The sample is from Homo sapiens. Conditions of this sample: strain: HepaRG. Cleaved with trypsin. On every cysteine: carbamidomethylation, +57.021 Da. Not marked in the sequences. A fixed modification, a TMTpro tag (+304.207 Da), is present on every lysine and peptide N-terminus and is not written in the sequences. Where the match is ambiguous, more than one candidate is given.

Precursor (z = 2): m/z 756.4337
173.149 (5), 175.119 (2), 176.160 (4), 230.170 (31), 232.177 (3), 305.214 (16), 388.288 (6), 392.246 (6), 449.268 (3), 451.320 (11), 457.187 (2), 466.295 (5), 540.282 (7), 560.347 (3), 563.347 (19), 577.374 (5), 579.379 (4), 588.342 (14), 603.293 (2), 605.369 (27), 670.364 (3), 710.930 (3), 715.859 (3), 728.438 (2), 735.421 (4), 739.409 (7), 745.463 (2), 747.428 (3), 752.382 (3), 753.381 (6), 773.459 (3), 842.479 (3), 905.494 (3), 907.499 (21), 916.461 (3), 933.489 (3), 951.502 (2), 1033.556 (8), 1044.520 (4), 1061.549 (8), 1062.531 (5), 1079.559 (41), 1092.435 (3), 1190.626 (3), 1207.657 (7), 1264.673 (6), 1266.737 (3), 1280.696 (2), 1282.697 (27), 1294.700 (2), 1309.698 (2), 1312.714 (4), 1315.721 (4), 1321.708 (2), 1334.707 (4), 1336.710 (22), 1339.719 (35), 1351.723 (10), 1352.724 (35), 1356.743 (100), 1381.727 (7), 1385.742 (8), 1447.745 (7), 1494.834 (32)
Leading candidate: SGRPACQK 99%
Chemical formula: C51[13C]14H112N16[15N]4O18S
Monoisotopic mass: 1510.8535 Da
Error: -0.4 ppm
Matched intensity: 23%
Bonds covered: 6 of 7
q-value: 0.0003
Protein's organism: Homo sapiens
Fragment assignments: 305.214: cleaved tag | 392.246: b1 | 449.268: b2 | 451.320: y1 | 577.374: a3 | 579.379: y2 | 588.342: b3-17 | 605.369: b3 | 739.409: y3 | 745.463: a5 | 747.428: precursor-18^2 | 773.459: b5 | 905.494: a6 | 907.499: y5 | 916.461: b6-17 | 933.489: b6 | 1033.556: a7 | 1044.520: b7-17 | 1061.549: b7